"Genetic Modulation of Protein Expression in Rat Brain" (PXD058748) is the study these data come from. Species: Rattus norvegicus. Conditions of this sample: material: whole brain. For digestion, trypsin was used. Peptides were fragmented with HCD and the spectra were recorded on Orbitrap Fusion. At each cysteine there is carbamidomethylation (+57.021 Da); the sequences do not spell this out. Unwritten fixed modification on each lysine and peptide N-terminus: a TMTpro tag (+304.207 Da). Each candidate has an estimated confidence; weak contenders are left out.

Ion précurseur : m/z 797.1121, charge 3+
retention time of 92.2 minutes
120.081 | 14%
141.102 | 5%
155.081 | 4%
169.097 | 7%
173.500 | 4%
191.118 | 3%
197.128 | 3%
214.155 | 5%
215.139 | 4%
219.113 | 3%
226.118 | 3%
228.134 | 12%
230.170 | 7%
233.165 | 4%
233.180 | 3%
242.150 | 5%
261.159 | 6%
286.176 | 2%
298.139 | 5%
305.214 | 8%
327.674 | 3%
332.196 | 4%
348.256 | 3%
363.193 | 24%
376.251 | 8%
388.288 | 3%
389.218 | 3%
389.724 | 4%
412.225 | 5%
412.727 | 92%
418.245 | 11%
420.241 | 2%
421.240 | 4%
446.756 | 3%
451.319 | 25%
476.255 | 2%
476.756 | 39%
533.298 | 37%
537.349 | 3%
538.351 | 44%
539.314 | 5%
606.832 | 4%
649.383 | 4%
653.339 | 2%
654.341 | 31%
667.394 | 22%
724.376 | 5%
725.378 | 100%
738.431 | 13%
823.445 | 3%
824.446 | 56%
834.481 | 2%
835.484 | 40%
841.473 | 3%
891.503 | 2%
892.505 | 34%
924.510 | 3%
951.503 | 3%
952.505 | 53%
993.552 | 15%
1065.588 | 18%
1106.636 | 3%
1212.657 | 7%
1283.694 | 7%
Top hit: AYDAVQLFALTGPAESK
How sure: secure
Also possible: none close
Formula: C97[13C]14H175N21[15N]4O32
Theoretical neutral mass: 2388.3186 Da
Precursor mass error: -1.7 ppm
Explained intensity: 70%
Bond coverage: 16 of 16
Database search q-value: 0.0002
From protein: Guanine nucleotide-binding protein G(z) subunit alpha (Gnaz, P19627)
Protein positions: 101-117
Taxon: Rattus norvegicus
Precursor neutral mass: 2388.314 Da
Residues whose order the peaks leave open: none
Matched peaks:
y1 451.32
y2 538.35
y3 667.39
y4 738.43
y5 835.48
y5²⁺ 418.25
y6 892.51
y6²⁺ 446.76
y7 993.55
y8 1106.64
b1 376.25
b2 539.31
b3 654.34
b4 725.38
b5 824.45
b6 952.51
b7 1065.59
b8 1212.66
b9 1283.69
y3-H2O 649.38
a1 348.26
a6 924.51
int PA-CO 141.10
int GP 155.08
int PA 169.10
int FA-CO 191.12
int LT-H2O 197.13
int QL-CO 214.16
int LT 215.14
int FA 219.11
int GPA 226.12
int VQ 228.13
int LF-CO 233.17
int QL 242.15
int LF 261.16
int ALT 286.18
int PAE 298.14
int LFA 332.20
int QLF 389.22
F immonium 120.08
whole tag 305.21